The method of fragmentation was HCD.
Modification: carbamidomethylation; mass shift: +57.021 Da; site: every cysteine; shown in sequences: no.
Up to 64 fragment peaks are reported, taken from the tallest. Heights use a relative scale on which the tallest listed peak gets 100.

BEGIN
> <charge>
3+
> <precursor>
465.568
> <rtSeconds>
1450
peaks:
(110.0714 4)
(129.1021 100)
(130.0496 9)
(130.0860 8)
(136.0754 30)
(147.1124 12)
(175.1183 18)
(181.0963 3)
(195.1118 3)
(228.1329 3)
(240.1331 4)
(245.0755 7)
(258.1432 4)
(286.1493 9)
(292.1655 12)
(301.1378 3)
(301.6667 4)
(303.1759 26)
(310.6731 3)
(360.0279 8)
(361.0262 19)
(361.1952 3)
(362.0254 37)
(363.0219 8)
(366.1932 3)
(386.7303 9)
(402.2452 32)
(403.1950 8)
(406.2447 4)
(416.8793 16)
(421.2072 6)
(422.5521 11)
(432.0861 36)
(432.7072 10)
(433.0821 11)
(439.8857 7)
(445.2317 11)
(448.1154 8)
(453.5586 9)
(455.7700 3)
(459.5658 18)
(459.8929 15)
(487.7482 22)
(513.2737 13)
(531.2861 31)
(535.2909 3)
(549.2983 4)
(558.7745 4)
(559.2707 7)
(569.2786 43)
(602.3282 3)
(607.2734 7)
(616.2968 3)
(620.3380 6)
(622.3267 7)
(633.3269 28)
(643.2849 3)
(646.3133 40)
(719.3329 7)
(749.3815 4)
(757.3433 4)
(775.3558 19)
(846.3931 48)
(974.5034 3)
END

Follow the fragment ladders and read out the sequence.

Precursor: m/z 465.568; charge: 3+; neutral mass: 1393.682 Da.

For the y series, read from the C-terminus and start from water plus a proton (19.018):
y1 175.1183: +156.1005 = R
y2 303.1759: +128.0576 = Q
y3 402.2452: +99.0693 = V
y4 531.2861: +129.0409 = E
y5 646.3133: +115.0272 = D
y6 775.3558: +129.0425 = E
y7 846.3931: +71.0373 = A
MH+ exceeds the last y ion by 548.30, corresponding to a gap of unknown composition

Beginning at a proton (1.007), read the b ions from the N-terminus:
b2 258.1432: +257.1359 = possibly A + W, or E + K, or R + T (order not shown)
b3 421.2072: +163.0640 = Y
b4 549.2983: +128.0911 = K
b5 620.3380: +71.0397 = A
b6 749.3815: +129.0435 = E

Together the steps give <gap 257.1359>YKAEDEVQR, with each open stretch written as its mass.

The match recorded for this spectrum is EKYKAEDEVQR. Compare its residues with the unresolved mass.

- EK: calculated 257.138, observed 257.1359
Peptide mass: 1393.684 Da (calculated).

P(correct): 99%
Labelled peaks: 175.1183 is y(1) | 303.1759 is y(2) | 402.2452 is y(3) | 531.2861 is y(4) | 646.3133 is y(5) | 775.3558 is y(6) | 846.3931 is y(7) | 487.7482 is y(8)^2+ | 569.2786 is y(9)^2+ | 633.3269 is y(10)^2+ | 422.5521 is y(10)^3+ | 258.1432 is b(2) | 421.2072 is b(3) | 549.2983 is b(4) | 620.3380 is b(5) | 310.6731 is b(5)^2+ | 749.3815 is b(6) | 432.7072 is b(7)^2+ | 286.1493 is y(2)-17 | 513.2737 is y(4)-18 | 757.3433 is y(6)-18 | 240.1331 is b(2)-18 | 403.1950 is b(3)-18 | 602.3282 is b(5)-18 | 301.6667 is b(5)-18^2+ | 459.5658 is prec-18^3+ | 459.8929 is prec-17^3+ | 228.1329 is internal VQ | 245.0755 is internal ED | 292.1655 is internal KY | 136.0754 is imm(Y)